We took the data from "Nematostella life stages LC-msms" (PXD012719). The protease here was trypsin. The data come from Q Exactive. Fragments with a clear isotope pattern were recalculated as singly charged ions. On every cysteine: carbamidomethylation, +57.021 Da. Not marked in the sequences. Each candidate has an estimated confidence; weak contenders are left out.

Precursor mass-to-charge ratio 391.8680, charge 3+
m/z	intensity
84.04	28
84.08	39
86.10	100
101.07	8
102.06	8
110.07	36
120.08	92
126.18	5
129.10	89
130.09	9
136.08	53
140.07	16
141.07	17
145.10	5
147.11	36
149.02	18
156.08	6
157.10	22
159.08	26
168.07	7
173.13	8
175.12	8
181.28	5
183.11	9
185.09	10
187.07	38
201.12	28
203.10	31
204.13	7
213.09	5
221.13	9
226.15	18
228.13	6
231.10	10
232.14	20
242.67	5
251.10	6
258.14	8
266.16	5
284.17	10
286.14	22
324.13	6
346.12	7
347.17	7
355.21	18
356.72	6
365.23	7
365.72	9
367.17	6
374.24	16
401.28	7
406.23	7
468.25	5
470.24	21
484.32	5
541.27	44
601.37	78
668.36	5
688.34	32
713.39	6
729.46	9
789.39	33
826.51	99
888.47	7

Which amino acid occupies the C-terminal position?
Lysine (K).

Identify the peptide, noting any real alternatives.
  VGEVTFADAHK (almost certain)

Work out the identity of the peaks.
147.11	y1
284.17	y2
355.21	y3
470.24	y4
541.27	y5
688.34	y6
789.39	y7
888.47	y8
157.10	b2
286.14	b3
130.09	y1-NH3
266.16	y2-H2O
468.25	b5-H2O
129.10	a2
258.14	a3
324.13	internal DAH
84.04	E-H2O immonium
84.08	K-NH3 immonium
102.06	E immonium
110.07	H immonium
120.08	F immonium

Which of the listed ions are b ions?
b2 and b3.

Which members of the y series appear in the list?
y1, y2, y3, y4, y5, y6, y7 and y8.

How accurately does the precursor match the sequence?
That is an error of -0.4 ppm, since the calculated m/z is 391.8681.

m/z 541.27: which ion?
It is y5 at m/z 541.27: the last 5 residues (ADAHK), charge 1+.